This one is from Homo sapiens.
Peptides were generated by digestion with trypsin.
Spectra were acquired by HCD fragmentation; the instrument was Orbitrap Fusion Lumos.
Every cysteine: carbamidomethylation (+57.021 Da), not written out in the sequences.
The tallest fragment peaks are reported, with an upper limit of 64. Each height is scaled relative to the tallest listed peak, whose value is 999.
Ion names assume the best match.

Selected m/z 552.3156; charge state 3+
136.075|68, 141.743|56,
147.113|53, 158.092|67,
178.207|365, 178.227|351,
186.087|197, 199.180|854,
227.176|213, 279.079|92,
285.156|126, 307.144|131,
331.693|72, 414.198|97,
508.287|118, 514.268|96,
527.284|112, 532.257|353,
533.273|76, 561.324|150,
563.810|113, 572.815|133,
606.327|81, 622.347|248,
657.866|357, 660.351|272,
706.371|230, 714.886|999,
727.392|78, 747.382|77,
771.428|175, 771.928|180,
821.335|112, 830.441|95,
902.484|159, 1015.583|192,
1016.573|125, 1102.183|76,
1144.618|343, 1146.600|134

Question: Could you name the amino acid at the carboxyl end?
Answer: The residue is lysine (K).

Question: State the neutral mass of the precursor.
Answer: By the relation M = (m/z − 1.00728) × 3, M is 1653.925 Da.

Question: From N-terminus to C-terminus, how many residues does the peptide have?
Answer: A total of 13 residues.

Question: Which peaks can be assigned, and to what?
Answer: 147.113: y1 | 158.092: int NA-CO | 186.087: int NA | 199.180: a2 | 227.176: b2 | 285.156: int NAV | 307.144: y2 | 414.198: int NAVE | 508.287: y7++ | 532.257: y4 | 563.810: y8-H2O++ | 572.815: y8++ | 622.347: y9++ | 657.866: y10++ | 660.351: y5 | 706.371: y11-NH3++ | 714.886: y11++ | 771.428: y12++ | 771.928: y12++ isotope | 902.484: y6 | 1015.583: y7 | 1144.618: y8

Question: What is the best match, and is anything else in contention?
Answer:
#1 LINAVELK[GG]KPQCK | 0.98

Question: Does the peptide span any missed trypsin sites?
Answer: No.

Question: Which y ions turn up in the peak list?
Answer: y1, y2, y4, y5, y6, y7, y8, y9, y10, y11 and y12.